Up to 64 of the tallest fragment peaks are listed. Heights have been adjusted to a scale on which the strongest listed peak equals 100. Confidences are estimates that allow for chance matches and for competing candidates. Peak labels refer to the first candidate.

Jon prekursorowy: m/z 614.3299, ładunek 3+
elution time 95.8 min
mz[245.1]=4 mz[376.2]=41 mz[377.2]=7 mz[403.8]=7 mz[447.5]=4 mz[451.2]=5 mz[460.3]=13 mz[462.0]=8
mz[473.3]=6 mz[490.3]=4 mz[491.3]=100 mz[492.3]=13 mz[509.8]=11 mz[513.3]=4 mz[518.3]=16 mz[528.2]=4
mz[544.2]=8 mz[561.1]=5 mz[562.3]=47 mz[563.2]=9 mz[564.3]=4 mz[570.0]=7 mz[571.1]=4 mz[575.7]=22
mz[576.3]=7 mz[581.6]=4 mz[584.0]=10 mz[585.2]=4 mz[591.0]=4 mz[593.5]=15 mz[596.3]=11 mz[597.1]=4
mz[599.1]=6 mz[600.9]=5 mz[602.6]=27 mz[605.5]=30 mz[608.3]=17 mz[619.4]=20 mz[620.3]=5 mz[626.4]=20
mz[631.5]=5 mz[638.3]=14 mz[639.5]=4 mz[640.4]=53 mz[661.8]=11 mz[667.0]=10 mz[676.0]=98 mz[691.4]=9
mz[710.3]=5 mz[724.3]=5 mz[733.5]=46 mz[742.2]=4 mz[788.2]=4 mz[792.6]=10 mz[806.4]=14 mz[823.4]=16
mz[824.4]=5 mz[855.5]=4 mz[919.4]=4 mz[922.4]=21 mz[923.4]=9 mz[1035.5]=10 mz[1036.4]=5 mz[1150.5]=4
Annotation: 376.2 = y1+ +K[+229.1629], 491.3 = y2+ +D, 562.3 = y3+ +A, 691.4 = y4+ +E, 806.4 = y5+ +D, 919.4 = y6+ +L, 460.3 = y6++, 451.2 = b4+, 710.3 = b6+ +QM, 823.4 = b7+ +I, 922.4 = b8+ +V, 1035.5 = b9+ +L, 518.3 = b9++, 1150.5 = b10+ +D, 575.7 = b10++, 640.4 = b11++ +E, 676.0 = b12++ +A, 733.5 = b13++ +D, 473.3 = y2-H2O+, 667.0 = b12-H2O++, 724.3 = b13-H2O++, 608.3 = prec-H2O+++, 377.2 = y1+ iso1, 492.3 = y2+ iso1, 563.2 = y3+ iso1, 824.4 = b7+ iso1, 923.4 = b8+ iso1, 1036.4 = b9+ iso1
Hits:
1) VDHVQMIVLDEADK[+229.1629] | 0.99
Molecular formula: C77[13C]4H134N19[15N]O26S; Theoretical neutral mass: 1839.9603 Da; Precursor error: +4.1 ppm; Bond coverage: 9 of 13; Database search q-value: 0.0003; From protein: Probable ATP-dependent RNA helicase DDX6 (DDX6, P26196); Residues: 237-250; Taxon: Homo sapiens; Neutral mass: 1839.968 Da

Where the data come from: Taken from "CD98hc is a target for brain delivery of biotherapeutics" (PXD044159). The sample was sourced from Homo sapiens. Protease for the digest: trypsin. Mass spectrometer Orbitrap Fusion, fragmentation CID. MS2 resolution: low (0.5 m/z tolerance).